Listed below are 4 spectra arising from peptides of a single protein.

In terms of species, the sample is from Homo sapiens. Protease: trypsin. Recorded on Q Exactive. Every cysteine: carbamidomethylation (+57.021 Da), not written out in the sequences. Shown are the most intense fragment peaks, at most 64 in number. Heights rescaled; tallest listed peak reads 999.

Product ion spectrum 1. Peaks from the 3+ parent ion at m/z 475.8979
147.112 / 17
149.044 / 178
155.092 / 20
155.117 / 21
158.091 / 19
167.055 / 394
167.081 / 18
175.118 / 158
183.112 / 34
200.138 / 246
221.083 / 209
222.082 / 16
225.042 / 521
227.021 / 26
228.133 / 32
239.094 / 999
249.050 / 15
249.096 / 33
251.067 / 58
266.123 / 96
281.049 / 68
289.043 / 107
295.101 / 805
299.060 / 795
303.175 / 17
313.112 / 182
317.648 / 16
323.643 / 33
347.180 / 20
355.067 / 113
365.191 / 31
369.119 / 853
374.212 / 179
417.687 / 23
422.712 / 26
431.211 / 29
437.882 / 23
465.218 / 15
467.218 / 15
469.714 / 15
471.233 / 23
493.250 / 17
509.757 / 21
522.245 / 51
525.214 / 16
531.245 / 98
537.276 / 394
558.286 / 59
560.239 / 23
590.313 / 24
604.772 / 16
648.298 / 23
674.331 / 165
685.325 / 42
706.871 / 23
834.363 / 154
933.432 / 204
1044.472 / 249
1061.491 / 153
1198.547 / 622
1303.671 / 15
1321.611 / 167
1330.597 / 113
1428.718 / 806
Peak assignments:
175.118: y1 +R
303.175: y2 +Q
374.212: y3 +A
537.276: y4 +Y
674.331: y5 +H
834.363: y6 +C
417.687: y6^2+
933.432: y7 +V
467.218: y7^2+
1061.491: y8 +Q
531.245: y8^2+
1198.547: y9 +H
437.882: y10^3+ +I
228.133: b2 +NI
365.191: b3 +H
493.250: b4 +Q
158.091: y1-NH3
1044.472: y8-NH3
347.180: b3-H2O
200.138: a2
Plausible peptides: {"NIHQVCHYAQR": 0.99}

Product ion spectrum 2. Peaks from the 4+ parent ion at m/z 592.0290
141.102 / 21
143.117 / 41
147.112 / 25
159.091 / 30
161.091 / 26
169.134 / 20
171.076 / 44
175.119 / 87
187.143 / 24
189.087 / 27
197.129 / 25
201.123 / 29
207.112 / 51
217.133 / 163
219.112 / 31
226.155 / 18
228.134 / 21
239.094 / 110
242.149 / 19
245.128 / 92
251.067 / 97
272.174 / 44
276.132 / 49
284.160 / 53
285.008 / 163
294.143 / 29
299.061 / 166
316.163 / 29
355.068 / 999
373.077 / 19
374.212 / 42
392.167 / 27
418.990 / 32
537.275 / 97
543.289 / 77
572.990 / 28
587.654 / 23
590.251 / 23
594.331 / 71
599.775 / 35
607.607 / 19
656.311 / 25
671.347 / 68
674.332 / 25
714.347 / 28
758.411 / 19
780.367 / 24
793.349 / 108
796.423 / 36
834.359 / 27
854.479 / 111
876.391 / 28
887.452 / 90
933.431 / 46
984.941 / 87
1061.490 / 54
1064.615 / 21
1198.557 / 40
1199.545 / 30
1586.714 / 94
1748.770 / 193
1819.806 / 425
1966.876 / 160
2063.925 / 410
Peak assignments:
175.119: y1 +R
374.212: y3 +AQ
537.275: y4 +Y
674.332: y5 +H
834.359: y6 +C
933.431: y7 +V
1061.490: y8 +Q
1198.557: y9 +H
599.775: y9^2+
656.311: y10^2+ +I
793.349: y12^2+ +CN
1748.770: y13 +Y
1819.806: y14 +A
1966.876: y15 +F
2063.925: y16 +P
189.087: b2 +ST
171.076: b2-H2O
284.160: b3-H2O
161.091: a2
316.163: int. PFA
Plausible peptides: {"STLPFAYCNIHQVCHYAQR": 0.99}

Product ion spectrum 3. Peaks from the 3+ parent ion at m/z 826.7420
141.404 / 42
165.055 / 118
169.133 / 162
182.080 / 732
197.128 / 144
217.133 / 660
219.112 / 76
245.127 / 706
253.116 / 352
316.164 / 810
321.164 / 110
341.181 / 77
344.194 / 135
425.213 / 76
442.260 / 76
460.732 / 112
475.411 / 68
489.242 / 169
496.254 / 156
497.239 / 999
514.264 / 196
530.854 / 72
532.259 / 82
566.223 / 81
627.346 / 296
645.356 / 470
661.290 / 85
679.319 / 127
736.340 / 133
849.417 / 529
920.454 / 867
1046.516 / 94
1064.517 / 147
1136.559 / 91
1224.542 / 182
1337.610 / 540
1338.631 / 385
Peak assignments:
182.080: y1 +Y
253.116: y2 +A
497.239: y4 +PF
566.223: b5
679.319: b6 +L
736.340: b7 +G
849.417: b8 +L
425.213: b8^2+
920.454: b9 +A
460.732: b9^2+
489.242: b10^2+ +G
1064.517: b11 +S
1224.542: b12 +C
1337.610: b13 +L
169.133: int. PV-CO
197.128: int. PV
217.133: int. PF-CO
219.112: int. FA
245.127: int. PF
316.164: int. PFA
344.194: int. PVF
645.356: int. PVFSTL
Plausible peptides: {"AHNQDLGLAGSCLPVFSTLPFAY": 0.99}

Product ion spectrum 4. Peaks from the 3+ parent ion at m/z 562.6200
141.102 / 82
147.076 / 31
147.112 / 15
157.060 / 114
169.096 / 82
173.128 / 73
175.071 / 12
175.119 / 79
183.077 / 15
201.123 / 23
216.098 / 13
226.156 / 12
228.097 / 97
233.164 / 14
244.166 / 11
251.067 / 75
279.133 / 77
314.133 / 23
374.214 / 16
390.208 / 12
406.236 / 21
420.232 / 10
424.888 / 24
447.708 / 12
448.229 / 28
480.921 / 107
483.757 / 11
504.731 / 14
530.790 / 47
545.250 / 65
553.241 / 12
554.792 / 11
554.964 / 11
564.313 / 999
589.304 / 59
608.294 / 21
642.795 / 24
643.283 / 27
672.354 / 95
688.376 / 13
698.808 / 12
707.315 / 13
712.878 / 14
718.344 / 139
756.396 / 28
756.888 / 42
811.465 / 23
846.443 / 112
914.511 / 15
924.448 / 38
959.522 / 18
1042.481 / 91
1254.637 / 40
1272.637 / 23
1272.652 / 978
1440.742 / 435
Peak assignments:
175.119: y1 +R
374.214: y3 +AQ
589.304: y5 +SQ
718.344: y6 +E
846.443: y7 +K
959.522: y8 +L
530.790: y9^2+ +T
1272.652: y11 +PD
672.354: y12^2+ +A
1440.742: y13 +P
480.921: y13^3+
756.396: y14^2+ +A
175.071: b2 +SS
1254.637: y11-H2O
157.060: b2-H2O
228.097: b3-H2O
147.076: a2
141.102: int. AP-CO
169.096: int. AP
216.098: int. SQ
314.133: int. PDT
Plausible peptides: {"SSAPAPDTLKESQAQR": 0.99}

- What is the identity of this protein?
  Collagen alpha-4(IV) chain (COL4A4, P53420).